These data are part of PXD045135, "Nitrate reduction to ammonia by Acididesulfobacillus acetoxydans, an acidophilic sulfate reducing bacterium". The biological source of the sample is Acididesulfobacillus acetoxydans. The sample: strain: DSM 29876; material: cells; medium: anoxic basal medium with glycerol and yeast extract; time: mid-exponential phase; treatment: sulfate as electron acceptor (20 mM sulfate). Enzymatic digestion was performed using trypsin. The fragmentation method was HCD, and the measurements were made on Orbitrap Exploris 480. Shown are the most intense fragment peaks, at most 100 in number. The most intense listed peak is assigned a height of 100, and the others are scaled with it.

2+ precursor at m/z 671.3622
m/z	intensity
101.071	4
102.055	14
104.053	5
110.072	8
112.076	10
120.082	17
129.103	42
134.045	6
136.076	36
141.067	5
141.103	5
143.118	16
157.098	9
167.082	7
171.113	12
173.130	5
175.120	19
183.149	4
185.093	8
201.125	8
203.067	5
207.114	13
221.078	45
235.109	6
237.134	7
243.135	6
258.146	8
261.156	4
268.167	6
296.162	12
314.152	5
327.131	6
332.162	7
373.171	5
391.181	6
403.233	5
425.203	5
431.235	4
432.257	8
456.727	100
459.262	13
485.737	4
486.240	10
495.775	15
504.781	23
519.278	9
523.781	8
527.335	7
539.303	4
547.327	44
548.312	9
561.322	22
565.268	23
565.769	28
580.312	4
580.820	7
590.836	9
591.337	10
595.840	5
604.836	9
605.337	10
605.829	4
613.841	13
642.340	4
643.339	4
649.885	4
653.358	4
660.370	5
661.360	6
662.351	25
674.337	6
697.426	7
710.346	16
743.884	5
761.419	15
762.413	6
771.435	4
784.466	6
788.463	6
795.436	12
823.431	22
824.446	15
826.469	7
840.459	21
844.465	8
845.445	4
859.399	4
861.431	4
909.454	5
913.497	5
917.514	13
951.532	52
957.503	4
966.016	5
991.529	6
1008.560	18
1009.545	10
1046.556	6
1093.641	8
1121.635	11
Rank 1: [Gln->pyro-Glu]-QALEERLKGLSD
Assignment confidence: 99%
PTMs: cyclisation to pyroglutamate on the N-terminus | Chemical formula: C57H96N16O21 | Intensity explained: 38% | Cleavages seen: 10 of 11 | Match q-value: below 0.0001 | Residues the ladder does not order: Q1-A2
Annotated peaks:
134.045  y1+
221.078  y2+
391.181  y4+
519.278  y5+
788.463  y7+
917.514  y8+
459.262  y8++
1046.556  y9+
523.781  y9++
580.312  y10++
296.162  b3+
425.203  b4+
710.346  b6+
823.431  b7+
951.532  b8+
1008.560  b9+
504.781  b9++
1121.635  b10+
561.322  b10++
604.836  b11++
203.067  y2-H2O+
373.171  y4-H2O+
771.435  y7-NH3+
991.529  b9-NH3+
495.775  b9-H2O++
595.840  b11-H2O++
268.167  a3+
795.436  a7+
1093.641  a10+
662.351  precursor-H2O++
258.146  int GLS
527.335  int ERLK
101.071  imm Q
102.055  imm E
605.337  b11++ M+1